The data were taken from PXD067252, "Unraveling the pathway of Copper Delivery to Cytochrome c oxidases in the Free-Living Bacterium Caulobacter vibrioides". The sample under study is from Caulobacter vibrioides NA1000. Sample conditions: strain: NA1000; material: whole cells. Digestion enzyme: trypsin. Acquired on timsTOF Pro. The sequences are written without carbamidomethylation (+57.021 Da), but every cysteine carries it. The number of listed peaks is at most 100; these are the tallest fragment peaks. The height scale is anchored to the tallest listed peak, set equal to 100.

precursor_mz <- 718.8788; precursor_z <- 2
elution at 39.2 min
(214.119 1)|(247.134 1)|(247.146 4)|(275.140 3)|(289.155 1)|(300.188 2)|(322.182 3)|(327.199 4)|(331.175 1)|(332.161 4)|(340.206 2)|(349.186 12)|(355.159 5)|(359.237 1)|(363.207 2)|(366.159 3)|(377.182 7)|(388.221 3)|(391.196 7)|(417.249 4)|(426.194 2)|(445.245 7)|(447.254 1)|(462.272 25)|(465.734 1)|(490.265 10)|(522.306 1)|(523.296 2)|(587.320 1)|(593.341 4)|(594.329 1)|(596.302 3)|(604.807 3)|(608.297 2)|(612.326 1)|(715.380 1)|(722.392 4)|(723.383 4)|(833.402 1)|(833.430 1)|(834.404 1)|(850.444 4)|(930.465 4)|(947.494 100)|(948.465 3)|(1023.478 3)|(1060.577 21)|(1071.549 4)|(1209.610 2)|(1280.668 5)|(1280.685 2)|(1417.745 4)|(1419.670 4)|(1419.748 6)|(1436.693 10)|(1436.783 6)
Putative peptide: GVGYLPQEASIFR - high, 99%
PTMs: none; Calculated monoisotopic mass: 1435.7460 Da; Share of listed intensity explained: 62%; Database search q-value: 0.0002; Species: Caulobacter vibrioides; Observed mass: 1435.743 Da; Specificity: one end was not made by the enzyme; Order not shown by the fragments: G1-V2, S10-R13
Peaks accounted for: 214.119 (b3), 349.186 (a4), 377.182 (b4), 462.272 (a5), 465.734 (y8-NH3²⁺), 490.265 (b5), 522.306 (y4), 587.320 (b6), 593.341 (y5), 612.326 (y10²⁺), 715.380 (b7), 722.392 (y6), 850.444 (y7), 930.465 (y8-NH3), 947.494 (y8), 1060.577 (y9), 1280.668 (y11)